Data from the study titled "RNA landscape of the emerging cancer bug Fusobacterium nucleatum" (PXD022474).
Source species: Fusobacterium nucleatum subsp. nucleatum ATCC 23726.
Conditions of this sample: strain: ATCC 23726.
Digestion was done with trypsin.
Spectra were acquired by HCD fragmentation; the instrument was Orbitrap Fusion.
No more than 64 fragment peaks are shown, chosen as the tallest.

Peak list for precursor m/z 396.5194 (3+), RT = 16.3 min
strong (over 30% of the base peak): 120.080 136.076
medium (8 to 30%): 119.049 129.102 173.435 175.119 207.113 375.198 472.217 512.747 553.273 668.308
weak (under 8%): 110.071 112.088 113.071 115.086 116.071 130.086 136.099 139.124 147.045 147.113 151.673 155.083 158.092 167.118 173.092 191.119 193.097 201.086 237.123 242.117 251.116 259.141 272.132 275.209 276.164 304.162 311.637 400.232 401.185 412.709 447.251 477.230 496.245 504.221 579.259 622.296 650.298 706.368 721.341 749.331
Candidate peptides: {"YAERN[Deamidated]GGYTR": "99%"}
Formula: C50H74N16O18
Theoretical neutral mass: 1186.5367 Da
Bond coverage: 9 of 9
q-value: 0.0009
Taxon: Fusobacterium nucleatum
Precursor neutral mass: 1186.536 Da
Residues the ladder does not order: none
Marked peaks:
m/z 112.088: immonium R-NH3
m/z 136.076: immonium Y
m/z 158.092: y1-NH3
m/z 173.092: int AE-CO
m/z 175.119: y1
m/z 201.086: int AE
m/z 207.113: a2
m/z 259.141: y2-NH3
m/z 276.164: y2
m/z 412.709: y7++
m/z 472.217: int AERN[Deamidated]
m/z 477.230: y8++
m/z 496.245: y4
m/z 504.221: y9-NH3++
m/z 512.747: y9++
m/z 553.273: y5
m/z 650.298: y6-H2O
m/z 668.308: y6
m/z 749.331: b7